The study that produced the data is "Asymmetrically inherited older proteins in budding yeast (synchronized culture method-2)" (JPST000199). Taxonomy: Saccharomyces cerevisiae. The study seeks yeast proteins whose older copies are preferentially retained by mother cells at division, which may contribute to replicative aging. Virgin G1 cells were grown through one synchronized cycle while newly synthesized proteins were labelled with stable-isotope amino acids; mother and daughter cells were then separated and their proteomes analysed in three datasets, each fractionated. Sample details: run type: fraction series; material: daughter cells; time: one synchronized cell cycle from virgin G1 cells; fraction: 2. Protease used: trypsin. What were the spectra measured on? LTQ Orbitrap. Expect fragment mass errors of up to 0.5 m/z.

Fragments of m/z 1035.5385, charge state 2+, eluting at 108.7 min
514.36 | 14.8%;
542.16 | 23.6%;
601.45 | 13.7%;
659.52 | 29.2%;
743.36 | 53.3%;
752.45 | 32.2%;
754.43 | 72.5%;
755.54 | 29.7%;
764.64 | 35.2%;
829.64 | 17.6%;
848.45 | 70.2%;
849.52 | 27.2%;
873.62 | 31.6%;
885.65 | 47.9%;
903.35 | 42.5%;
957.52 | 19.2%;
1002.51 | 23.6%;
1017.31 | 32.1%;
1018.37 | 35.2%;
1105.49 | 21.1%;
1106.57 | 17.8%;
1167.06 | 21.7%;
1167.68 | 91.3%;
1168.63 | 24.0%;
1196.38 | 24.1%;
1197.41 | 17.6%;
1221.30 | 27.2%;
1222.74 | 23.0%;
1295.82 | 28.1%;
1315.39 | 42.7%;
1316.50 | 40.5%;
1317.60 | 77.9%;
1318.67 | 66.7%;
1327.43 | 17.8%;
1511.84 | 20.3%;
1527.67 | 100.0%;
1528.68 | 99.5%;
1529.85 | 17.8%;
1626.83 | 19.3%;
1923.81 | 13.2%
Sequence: SENIDSEQPITIAASFLTK[Label:13C(6)]
Probability correct: 90%
Modified residues: a heavy SILAC label on K19
Monoisotopic mass: 2069.0624 Da
Error: +0.0 ppm
Source protein: Uncharacterized protein ANR2 (ANR2, P36090)
Residues whose order the peaks leave open: S1-I4, S6-E7, P9-I10, T11-I12, F16-K19
Fragment assignments:
514.36  y4
542.16  b5-NH3
601.45  y5
743.36  y7
903.35  b8
957.52  y9
1167.68  y11
1168.63  y11+i
1196.38  b11-H2O
1197.41  b11-H2O+i
1295.82  y12
1327.43  b12
1511.84  y14
1626.83  y15